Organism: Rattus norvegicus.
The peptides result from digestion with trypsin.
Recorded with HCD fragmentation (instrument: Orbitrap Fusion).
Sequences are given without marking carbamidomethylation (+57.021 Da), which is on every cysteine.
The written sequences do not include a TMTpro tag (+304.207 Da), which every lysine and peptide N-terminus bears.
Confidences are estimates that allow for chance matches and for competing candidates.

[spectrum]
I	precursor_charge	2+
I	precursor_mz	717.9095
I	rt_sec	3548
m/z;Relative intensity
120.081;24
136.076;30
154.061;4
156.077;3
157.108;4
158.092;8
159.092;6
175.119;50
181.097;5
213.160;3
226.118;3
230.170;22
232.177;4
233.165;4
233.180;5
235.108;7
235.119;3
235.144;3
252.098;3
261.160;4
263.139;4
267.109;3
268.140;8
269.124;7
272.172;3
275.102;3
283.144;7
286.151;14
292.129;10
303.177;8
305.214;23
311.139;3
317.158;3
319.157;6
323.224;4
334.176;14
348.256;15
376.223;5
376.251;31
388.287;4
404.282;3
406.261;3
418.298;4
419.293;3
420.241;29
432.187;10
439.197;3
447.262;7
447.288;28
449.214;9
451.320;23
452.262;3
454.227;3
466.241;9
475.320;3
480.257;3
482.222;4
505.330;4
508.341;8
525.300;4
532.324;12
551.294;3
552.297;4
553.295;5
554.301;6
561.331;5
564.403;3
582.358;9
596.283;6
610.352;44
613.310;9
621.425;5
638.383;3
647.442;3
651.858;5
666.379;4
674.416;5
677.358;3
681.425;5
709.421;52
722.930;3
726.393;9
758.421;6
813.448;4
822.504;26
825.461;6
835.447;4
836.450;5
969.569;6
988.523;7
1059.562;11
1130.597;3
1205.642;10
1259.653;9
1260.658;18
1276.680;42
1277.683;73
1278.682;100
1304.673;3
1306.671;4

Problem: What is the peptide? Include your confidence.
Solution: AAYVLFYQR (firm)

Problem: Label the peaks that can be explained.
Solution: 120.081: imm F, 136.076: imm Y, 157.108: y1-H2O, 158.092: y1-NH3, 175.119: y1, 286.151: y2-NH3, 303.177: y2, 305.214: tag ion, 334.176: int. AYV, 348.256: a1, 376.223: int. YVL, 376.251: b1, 419.293: a2, 439.197: int. FYQ, 447.262: int. AYVL, 447.288: b2, 449.214: y3-NH3, 466.241: y3, 582.358: a3, 596.283: y4-NH3, 610.352: b3, 613.310: y4, 681.425: a4, 709.421: b4, 726.393: y5, 822.504: b5, 825.461: y6, 969.569: b6, 988.523: y7, 1059.562: y8

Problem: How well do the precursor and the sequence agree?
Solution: The theoretical m/z is 717.9069, which gives an error of +3.7 ppm.

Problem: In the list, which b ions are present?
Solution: b1, b2, b3, b4, b5 and b6.